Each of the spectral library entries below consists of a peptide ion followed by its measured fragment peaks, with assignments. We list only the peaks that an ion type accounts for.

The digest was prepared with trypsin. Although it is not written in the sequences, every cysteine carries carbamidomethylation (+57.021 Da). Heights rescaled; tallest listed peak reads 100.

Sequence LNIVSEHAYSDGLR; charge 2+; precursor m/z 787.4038
136.076 (7) <imm(Y)>
175.119 (14) <y1>
200.139 (8) <a2>
211.108 (7) <b2-17>
228.134 (100) <b2>
341.218 (46) <b3>
345.224 (44) <y3>
440.286 (7) <b4>
459.725 (10) <y8(2+)>
547.285 (11) <y5>
567.762 (19) <y10(2+)>
608.286 (8) <y11-18(2+)>
608.785 (9) <y11-17(2+)>
617.295 (22) <y11(2+)>
673.838 (18) <y12(2+)>
710.348 (19) <y6>
730.858 (13) <y13(2+)>
778.400 (7) <precursor-18(2+)>
778.891 (7) <precursor-17(2+)>
781.383 (32) <y7>
793.425 (7) <b7>
864.463 (8) <b8>
918.442 (39) <y8>
1047.484 (19) <y9>
1134.516 (77) <y10>
1229.581 (7) <b11>
1233.588 (36) <y11>
1346.668 (7) <y12>
Probability: 99%

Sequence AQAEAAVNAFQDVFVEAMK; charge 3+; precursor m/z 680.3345
147.113 (37) <y1>
183.077 (36) <b2-17>
200.103 (67) <b2>
201.086 (18) <int. AE>
201.123 (25) <int. VE-28>
219.148 (17) <int. VF-28>
229.117 (22) <int. VE>
244.093 (19) <int. QD>
247.143 (17) <int. VF>
271.140 (24) <b3>
272.124 (32) <int. AEA>
276.134 (17) <int. FQ>
278.152 (18) <y2>
300.155 (23) <int. VEA>
343.160 (38) <int. QDV>
349.190 (39) <y3>
454.194 (19) <b5-17>
471.218 (20) <b5>
478.232 (43) <y4>
524.765 (19) <y9-18(2+)>
542.256 (52) <b6>
577.302 (37) <y5>
641.325 (33) <b7>
724.370 (100) <y6>
738.347 (21) <b8-17>
755.369 (40) <b8>
823.439 (43) <y7>
826.406 (45) <b9>
938.463 (96) <y8>
1049.504 (43) <y9-17>
1066.524 (78) <y9>
1213.598 (32) <y10>
Probability: 99%

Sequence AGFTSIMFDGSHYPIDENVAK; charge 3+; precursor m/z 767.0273
177.102 (11) <int. GF-28>
201.123 (14) <y2-17>
205.097 (20) <int. GF>
218.150 (32) <y2>
221.128 (14) <int. FT-28>
231.114 (14) <int. FT-18>
249.123 (16) <int. FT>
276.134 (24) <b3>
306.145 (11) <int. GFT>
446.199 (13) <b5-18>
560.300 (24) <y5>
665.322 (14) <y12(2+)>
722.842 (14) <y13(2+)>
796.372 (37) <y14(2+)>
861.895 (75) <y15(2+)>
885.468 (100) <y8>
918.435 (31) <y16(2+)>
918.942 (41) <y16(2+) M+1>
961.953 (47) <y17(2+)>
1012.476 (30) <y18(2+)>
1012.974 (44) <y18(2+) M+1>
1048.532 (32) <y9>
1185.595 (17) <y10>
1329.641 (12) <y12>
Probability: 99%